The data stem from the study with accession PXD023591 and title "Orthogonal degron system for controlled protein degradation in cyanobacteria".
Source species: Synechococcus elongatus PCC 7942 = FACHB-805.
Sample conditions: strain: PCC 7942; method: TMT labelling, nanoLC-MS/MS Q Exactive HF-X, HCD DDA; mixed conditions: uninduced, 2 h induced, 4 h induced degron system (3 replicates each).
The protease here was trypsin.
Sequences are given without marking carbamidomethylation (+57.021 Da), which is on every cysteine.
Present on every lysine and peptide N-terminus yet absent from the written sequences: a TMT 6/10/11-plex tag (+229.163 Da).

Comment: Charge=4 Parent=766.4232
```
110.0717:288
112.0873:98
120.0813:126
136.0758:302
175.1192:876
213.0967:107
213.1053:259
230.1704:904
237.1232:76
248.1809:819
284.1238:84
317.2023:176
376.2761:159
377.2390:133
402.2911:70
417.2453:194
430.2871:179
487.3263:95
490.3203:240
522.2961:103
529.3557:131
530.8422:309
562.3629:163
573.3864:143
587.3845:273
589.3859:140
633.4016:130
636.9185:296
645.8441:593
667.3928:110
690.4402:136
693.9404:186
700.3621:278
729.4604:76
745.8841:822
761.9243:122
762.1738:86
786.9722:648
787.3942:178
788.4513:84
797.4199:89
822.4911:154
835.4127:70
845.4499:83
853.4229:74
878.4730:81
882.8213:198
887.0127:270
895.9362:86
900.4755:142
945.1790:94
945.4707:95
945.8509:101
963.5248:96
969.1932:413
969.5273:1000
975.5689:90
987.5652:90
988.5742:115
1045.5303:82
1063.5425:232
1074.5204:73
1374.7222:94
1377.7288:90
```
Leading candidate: SIVSKSIVNADAEARYLSPGELER
Confidence in the match: 99%
Precursor error: -5.8 ppm | Explained intensity: 62% | Backbone bonds with an ion: 18 of 23 | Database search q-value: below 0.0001 | From protein: Allophycocyanin alpha chain (apcA, P06112) | Position in protein: 2-25 | Protein's organism: Synechococcus sp. | Measured neutral mass: 3061.664 Da | Stretches of unproven order: S4-K5, A14-R15, P19-E21, L22-E23
Peaks accounted for:
```
110.0717:288 (?)
112.0873:98 (R-NH3 immonium)
120.0813:126 (?)
136.0758:302 (Y immonium)
175.1192:876 (y1)
213.0967:107 (?)
213.1053:259 (?)
230.1704:904 (tag ion)
237.1232:76 (?)
248.1809:819 (?)
284.1238:84 (int(PGE))
317.2023:176 (b1)
376.2761:159 (?)
377.2390:133 (?)
402.2911:70 (a2)
417.2453:194 (y3)
430.2871:179 (b2)
487.3263:95 (b5 2+)
490.3203:240 (?)
522.2961:103 (?)
529.3557:131 (b3)
530.8422:309 (b6 2+)
562.3629:163 (?)
573.3864:143 (?)
587.3845:273 (b7 2+)
589.3859:140 (?)
633.4016:130 (?)
636.9185:296 (b8 2+)
645.8441:593 (y11 2+)
667.3928:110 (b15 3+)
690.4402:136 (?)
693.9404:186 (b9 2+)
700.3621:278 (y6)
729.4604:76 (b10 2+)
745.8841:822 (y13 2+)
761.9243:122 (precursor-H2O 4+)
762.1738:86 (precursor-NH3 4+)
786.9722:648 (b11 2+)
787.3942:178 (y7)
788.4513:84 (b18 3+)
797.4199:89 (?)
822.4911:154 (b12 2+)
835.4127:70 (?)
845.4499:83 (y21 3+)
853.4229:74 (?)
878.4730:81 (y22 3+)
882.8213:198 (b21 3+)
887.0127:270 (b13 2+)
895.9362:86 (y16 2+)
900.4755:142 (y8)
945.1790:94 (?)
945.4707:95 (y17 2+)
945.8509:101 (?)
963.5248:96 (b23 3+)
969.1932:413 (?)
969.5273:1000 (?)
975.5689:90 (?)
987.5652:90 (?)
988.5742:115 (?)
1045.5303:82 (y19 2+)
1063.5425:232 (y9)
1074.5204:73 (?)
1374.7222:94 (?)
1377.7288:90 (?)
```